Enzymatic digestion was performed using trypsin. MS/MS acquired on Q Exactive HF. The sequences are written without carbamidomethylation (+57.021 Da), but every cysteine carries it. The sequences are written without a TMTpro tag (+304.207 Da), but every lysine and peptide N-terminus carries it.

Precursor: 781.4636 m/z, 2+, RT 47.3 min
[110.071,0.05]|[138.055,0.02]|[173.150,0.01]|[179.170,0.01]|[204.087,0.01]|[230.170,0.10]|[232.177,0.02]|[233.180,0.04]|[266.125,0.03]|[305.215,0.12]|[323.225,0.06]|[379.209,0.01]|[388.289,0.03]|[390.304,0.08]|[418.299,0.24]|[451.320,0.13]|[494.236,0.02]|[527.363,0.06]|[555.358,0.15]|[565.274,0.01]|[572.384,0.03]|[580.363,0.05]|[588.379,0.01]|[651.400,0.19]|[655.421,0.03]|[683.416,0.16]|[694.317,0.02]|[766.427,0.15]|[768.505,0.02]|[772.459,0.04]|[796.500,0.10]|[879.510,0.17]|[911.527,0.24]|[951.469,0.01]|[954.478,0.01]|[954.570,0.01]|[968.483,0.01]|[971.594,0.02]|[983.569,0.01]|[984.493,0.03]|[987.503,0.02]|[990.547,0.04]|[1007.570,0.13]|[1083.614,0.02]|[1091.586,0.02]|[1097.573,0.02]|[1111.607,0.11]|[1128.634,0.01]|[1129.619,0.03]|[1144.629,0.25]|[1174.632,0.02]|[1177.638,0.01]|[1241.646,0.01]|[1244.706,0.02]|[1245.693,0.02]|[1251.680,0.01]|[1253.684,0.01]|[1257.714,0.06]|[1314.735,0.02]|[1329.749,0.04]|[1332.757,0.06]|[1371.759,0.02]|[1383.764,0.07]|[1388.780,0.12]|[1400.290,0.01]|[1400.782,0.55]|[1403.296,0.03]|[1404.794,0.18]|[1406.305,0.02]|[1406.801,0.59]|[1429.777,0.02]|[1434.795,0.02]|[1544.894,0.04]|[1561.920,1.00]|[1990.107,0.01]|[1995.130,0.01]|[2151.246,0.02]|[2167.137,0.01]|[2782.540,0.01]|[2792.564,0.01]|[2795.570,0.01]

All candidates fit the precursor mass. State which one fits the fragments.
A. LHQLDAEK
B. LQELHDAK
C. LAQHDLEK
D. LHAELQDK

Which one? A, LHQLDAEK. Count of matched b and y ions: 13 for A, 4 for B, 5 for C and 6 for D.

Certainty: confident, 99%
Peaks accounted for: {"p+": 1561.920, "y7+": 1144.629, "b5+": 911.527, "b1+": 418.299, "y3+": 651.400, "y5+": 879.510, "b3+": 683.416, "y4+": 766.427, "b2+": 555.358, "y1+": 451.320, "y6+": 1007.570, "intact tag": 305.215, "b7+": 1111.607, "b4+": 796.500, "a1+": 390.304, "a2+": 527.363, "y2+": 580.363, "immonium H": 110.071, "p-H2O++": 772.459, "y6-NH3+": 990.547, "a3+": 655.421, "a4+": 768.505, "int. HQLD": 494.236, "a7+": 1083.614, "int. HQL": 379.209}